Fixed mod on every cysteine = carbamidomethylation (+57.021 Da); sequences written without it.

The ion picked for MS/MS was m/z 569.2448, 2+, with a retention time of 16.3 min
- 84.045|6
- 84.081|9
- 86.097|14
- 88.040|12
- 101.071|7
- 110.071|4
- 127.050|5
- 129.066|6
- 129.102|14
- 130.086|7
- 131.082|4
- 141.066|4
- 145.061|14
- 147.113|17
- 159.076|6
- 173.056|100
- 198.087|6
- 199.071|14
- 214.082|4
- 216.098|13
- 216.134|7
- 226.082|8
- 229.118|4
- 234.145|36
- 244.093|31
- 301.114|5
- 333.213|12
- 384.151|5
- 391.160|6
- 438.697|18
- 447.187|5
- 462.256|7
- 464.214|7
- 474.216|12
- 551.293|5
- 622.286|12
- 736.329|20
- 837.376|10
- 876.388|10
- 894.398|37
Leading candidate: DGAGTNCEVSK
Confidence in the match: 99%
Mods: only the fixed ones; Formula: C43H72N14O20S; Monoisotopic mass: 1136.4768 Da; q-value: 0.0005; Source protein: Tetratricopeptide repeat protein 38 (PLOB_00037230, A0ABN8S7Y0); Position in protein: 388-398; Observed mass: 1136.475 Da; Order taken from the database: D1-G2
Identified fragments: b2 173.056 | y8 894.398 | y2 234.145 | b3 244.093 | y6 736.329 | y8-18^2 438.697 | y1 147.113 | y1-18 129.102 | a2 145.061 | a3 216.098 | y5 622.286 | a1 88.040 | y3 333.213 | y9-18^2 474.216 | y7 837.376 | y8-18 876.388 | imm. K-17 84.081 | b3-18 226.082 | y2-18 216.134 | y1-17 130.086 | y4 462.256 | int(GA-28) 101.071 | int(GT) 159.076 | int(GA) 129.066 | imm. E-18 84.045 | b4 301.114 | b5-18 384.151 | int(EV) 229.118 | int(GT-28) 131.082 | int(GT-18) 141.066

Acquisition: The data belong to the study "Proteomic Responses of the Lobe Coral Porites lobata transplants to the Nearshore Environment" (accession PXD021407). The sample comes from Porites lobata. The sample: material: coral fragment; extract: host S9 post-mitochondrial protein fraction, tryptic digest. Digestion was done with trypsin. MS/MS on Q Exactive, fragmentation by HCD.